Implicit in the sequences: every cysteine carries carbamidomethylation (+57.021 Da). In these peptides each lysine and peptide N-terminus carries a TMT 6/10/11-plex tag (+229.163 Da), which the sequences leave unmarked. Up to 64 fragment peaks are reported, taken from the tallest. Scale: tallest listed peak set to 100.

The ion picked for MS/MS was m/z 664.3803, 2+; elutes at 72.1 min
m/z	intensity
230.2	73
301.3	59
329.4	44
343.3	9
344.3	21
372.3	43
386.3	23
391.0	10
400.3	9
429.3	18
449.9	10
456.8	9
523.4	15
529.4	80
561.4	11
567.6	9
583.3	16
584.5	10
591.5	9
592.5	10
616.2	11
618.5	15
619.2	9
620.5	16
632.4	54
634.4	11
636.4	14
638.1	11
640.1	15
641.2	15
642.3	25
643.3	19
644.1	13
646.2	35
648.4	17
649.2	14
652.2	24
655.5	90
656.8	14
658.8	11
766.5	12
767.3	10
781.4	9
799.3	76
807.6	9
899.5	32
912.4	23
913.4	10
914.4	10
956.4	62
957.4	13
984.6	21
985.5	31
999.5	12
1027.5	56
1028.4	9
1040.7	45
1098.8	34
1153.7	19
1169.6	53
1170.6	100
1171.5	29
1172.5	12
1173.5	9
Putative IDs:
- AAGPGSELQLR [99%]
Modifications: only the fixed ones
Chemical formula: C54[13C]4H99N16[15N]O18
Matched intensity: 42%
Bond coverage: 8 of 10
Observed mass: 1326.746 Da
Order taken from the database: P4-G5, S6-E7
Peak assignments:
b1 301.3
a2 344.3
b2 372.3
b3 429.3
y4 529.4
b5 583.3
p-H2O(2+) 655.5
b7-H2O 781.4
b7 799.3
y8 899.5
b8 912.4
b8+i 913.4
y9 956.4
y9+i 957.4
y10 1027.5
y10+i 1028.4
b9 1040.7
b10 1153.7

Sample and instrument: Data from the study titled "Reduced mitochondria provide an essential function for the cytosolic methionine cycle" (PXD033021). The sample was sourced from Paratrimastix pyriformis. The digestion used trypsin. How were the spectra acquired? On Orbitrap Fusion, using CID. Fragment tolerance: 0.5 m/z.